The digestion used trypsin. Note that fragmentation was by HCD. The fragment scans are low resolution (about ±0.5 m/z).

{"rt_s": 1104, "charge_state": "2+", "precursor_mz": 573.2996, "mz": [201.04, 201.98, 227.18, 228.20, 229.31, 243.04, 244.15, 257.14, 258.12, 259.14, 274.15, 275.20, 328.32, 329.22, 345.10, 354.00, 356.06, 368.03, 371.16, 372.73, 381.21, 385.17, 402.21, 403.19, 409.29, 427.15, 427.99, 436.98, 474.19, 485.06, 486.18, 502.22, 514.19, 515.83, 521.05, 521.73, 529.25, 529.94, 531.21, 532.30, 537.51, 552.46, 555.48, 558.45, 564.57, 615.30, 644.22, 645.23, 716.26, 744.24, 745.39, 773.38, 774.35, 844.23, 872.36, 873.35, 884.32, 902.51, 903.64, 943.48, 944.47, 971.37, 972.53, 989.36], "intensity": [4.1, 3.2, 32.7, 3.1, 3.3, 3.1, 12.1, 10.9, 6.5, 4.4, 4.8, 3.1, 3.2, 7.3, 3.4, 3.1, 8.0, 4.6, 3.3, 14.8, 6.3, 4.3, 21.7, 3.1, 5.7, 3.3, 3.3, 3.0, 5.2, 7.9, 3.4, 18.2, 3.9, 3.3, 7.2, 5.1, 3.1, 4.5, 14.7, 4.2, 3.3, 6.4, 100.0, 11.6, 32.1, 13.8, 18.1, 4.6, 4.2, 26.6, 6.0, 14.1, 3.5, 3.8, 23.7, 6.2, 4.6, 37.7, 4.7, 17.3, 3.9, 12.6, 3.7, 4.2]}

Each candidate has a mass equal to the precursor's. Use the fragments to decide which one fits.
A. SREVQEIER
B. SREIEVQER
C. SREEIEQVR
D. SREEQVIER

Answer: C
How many b and y ions does each candidate match? 7 for A, 9 for B, 16 for C and 11 for D.

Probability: 99%
Assignments: y2 274.15, y3 402.21, y4 531.21, y5 644.22, y6 773.38, y7 902.51, b2 244.15, b4 502.22, b5 615.30, b6 744.24, b6^2 372.73, b7 872.36, b8 971.37, y3-NH3 385.17, y4-NH3 514.19, y7-H2O 884.32, b2-NH3 227.18, b3-NH3 356.06, b4-NH3 485.06, a3 345.10, a4 474.19, a8 943.48, y2-NH3 or y4-H2O^2 257.14, parent-H2O^2 564.57, y3 13C 403.19, b4-NH3 13C 486.18, y4 13C 532.30, y5 13C 645.23, b6 13C 745.39, y6 13C 774.35, b7 13C 873.35, y7 13C 903.64, b8 13C 972.53